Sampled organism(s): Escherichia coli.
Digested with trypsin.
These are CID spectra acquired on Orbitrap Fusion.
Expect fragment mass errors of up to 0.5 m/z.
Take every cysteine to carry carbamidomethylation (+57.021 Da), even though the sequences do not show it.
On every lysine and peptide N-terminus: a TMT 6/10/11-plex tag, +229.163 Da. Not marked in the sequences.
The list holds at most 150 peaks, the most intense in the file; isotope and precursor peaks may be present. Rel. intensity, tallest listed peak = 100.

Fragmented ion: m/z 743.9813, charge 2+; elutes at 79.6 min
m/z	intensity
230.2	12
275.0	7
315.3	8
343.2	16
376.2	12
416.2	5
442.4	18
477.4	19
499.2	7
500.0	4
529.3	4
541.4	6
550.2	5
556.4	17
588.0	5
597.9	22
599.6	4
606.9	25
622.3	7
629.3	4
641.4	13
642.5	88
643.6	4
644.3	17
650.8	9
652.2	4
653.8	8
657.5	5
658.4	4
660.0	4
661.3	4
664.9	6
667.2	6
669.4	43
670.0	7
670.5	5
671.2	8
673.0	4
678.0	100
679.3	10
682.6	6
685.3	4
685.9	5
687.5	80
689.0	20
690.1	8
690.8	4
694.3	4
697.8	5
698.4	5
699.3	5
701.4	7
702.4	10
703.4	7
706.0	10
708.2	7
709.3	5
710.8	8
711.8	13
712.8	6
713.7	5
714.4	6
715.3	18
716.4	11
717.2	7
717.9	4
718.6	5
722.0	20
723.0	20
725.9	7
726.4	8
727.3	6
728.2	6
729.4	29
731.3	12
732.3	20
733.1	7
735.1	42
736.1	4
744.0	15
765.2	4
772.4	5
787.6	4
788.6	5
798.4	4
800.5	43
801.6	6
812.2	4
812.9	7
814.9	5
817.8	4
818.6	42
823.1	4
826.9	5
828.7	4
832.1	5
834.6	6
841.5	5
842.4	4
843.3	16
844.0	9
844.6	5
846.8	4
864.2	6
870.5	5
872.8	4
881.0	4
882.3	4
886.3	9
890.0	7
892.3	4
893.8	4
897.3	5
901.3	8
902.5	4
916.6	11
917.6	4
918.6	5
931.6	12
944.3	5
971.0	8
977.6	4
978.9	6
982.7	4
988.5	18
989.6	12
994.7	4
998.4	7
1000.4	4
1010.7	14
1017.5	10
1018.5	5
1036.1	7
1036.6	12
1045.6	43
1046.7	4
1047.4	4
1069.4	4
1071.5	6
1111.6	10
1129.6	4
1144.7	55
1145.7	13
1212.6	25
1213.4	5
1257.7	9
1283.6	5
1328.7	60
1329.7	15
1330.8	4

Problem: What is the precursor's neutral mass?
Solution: The neutral mass is 1485.948 Da, from (m/z − 1.00728) × 2.

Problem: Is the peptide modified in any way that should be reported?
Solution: No, none to report.

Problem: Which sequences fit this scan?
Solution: IVGGIMPITK (0.99)

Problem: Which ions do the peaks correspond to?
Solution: 687.5 [y(4)], 1144.7 [y(9)], 800.5 [b(6)], 669.4 [b(5)], 1045.6 [y(8)], 818.6 [y(5)], 735.1 [precursor-H2O^2+], 477.4 [y(2)], 988.5 [y(7)], 442.4 [b(2)], 556.4 [b(4)], 343.2 [b(1)], 1010.7 [b(8)], 1145.7 [y(9) iso1], 641.4 [a(5)], 989.6 [y(7) iso1], 931.6 [y(6)], 376.2 [y(1)], 1111.6 [b(9)], 315.3 [a(1)], 801.6 [b(6) iso1], 1046.7 [y(8) iso1]

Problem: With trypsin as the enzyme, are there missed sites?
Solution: No, none.

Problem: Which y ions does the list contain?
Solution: y1, y2, y4, y5, y6, y7, y8 and y9.

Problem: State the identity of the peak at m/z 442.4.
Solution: m/z 442.4 is due to b(2), that is, the first 2 residues (IV), charge 1+.

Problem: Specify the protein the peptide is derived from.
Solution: 4-deoxy-L-threo-5-hexosulose-uronate ketol-isomerase (kduI, Q46938), residues 46 to 55.